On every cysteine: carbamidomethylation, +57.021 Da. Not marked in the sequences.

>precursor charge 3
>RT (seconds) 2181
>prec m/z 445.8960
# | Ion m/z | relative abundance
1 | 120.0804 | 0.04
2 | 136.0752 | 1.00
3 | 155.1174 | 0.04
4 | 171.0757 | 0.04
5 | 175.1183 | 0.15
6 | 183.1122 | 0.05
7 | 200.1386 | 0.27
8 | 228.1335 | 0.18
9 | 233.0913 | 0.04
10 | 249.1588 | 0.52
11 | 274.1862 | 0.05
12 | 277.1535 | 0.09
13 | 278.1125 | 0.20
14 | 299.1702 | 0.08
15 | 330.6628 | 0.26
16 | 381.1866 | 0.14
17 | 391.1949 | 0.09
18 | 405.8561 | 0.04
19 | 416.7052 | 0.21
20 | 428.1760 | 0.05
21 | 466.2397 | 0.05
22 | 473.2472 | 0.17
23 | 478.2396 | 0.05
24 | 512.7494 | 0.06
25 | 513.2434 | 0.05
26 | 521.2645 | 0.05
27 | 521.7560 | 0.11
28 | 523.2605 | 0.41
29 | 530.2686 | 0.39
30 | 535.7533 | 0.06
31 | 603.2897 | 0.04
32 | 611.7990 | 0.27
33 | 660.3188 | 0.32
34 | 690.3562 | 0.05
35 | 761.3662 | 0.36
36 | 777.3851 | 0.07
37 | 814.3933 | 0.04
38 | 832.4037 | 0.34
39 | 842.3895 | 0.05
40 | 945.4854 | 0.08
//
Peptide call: LYNLATHGGYAR
Est. probability: 0.99
Modified residues: none | Elemental formula: C60H90N18O17 | Calculated monoisotopic mass: 1334.6731 Da | Precursor error: -5.2 ppm | Share of listed intensity explained: 89% | Residues the ladder does not order: G9-A11
Fragment matches: 175.1183 is y1 +R, 466.2397 is y4 +GYA, 523.2605 is y5 +G, 660.3188 is y6 +H, 330.6628 is y6++, 761.3662 is y7 +T, 381.1866 is y7++, 832.4037 is y8 +A, 416.7052 is y8++, 945.4854 is y9 +L, 473.2472 is y9++, 530.2686 is y10++ +N, 611.7990 is y11++ +Y, 277.1535 is b2 +LY, 391.1949 is b3 +N, 814.3933 is y8-H2O, 521.2645 is y10-H2O++, 521.7560 is y10-NH3++, 603.2897 is y11-NH3++, 249.1588 is a2, 200.1386 is internal NL-CO, 228.1335 is internal NL, 278.1125 is internal YN, 299.1702 is internal NLA, 136.0752 is immonium Y

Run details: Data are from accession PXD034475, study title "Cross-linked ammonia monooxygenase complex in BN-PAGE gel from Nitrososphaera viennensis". Source species: Nitrososphaera viennensis EN76. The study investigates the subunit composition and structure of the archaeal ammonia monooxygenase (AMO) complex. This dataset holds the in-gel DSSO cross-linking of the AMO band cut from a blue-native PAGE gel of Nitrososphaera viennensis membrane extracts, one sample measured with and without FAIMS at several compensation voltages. Sample conditions: strain: EN76; material: membrane protein complex (ammonia monooxygenase band); treatment: DSSO cross-linking; medium: freshwater medium with ammonium chloride and pyruvate, continuous culture; extract: DDM membrane extract, BN-PAGE band 7. Protease: trypsin. Tandem mass spectra were obtained on Q Exactive HF by means of HCD fragmentation.